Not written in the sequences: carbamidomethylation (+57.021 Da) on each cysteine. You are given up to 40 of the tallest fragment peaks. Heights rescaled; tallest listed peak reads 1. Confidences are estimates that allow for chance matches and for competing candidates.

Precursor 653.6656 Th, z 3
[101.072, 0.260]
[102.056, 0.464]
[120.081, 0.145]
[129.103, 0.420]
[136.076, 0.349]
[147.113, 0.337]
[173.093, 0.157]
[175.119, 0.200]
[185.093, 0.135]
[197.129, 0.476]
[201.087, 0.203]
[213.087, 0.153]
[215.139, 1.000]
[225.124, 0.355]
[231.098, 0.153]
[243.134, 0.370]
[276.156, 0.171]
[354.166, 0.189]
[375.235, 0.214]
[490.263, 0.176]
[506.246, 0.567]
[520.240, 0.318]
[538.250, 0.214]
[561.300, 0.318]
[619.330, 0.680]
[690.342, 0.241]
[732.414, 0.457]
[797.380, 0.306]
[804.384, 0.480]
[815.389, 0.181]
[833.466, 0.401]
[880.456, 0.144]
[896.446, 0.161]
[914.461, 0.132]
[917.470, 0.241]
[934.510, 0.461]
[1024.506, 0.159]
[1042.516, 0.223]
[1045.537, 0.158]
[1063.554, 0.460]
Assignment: EALSREEVQLNEADSLR
Estimated confidence: 99%
Alternatives: -
PTMs: none
Formula: C80H135N25O32
Theoretical neutral mass: 1957.9705 Da
Precursor error: +2.3 ppm
Explained intensity: 35%
Neutral mass: 1957.975 Da
Order not fixed by the main ion series: E1-A2, L3-E7, S15-L16
Peak assignments:
101.072: immonium Q
102.056: a1
173.093: a2
175.119: y1
201.087: b2
375.235: y3
490.263: y4
561.300: y5
690.342: y6
797.380: b7-H2O
804.384: y7
815.389: b7
896.446: b8-H2O
914.461: b8
917.470: y8
1024.506: b9-H2O
1042.516: b9
1045.537: y9

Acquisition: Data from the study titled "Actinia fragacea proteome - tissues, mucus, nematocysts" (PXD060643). The specimen is from Actinia fragacea. Sample details: extract: SDT buffer protein extract, trypsin digest. Enzymatic digestion was performed using trypsin. MS2 spectra: HCD, acquired on Q Exactive HF.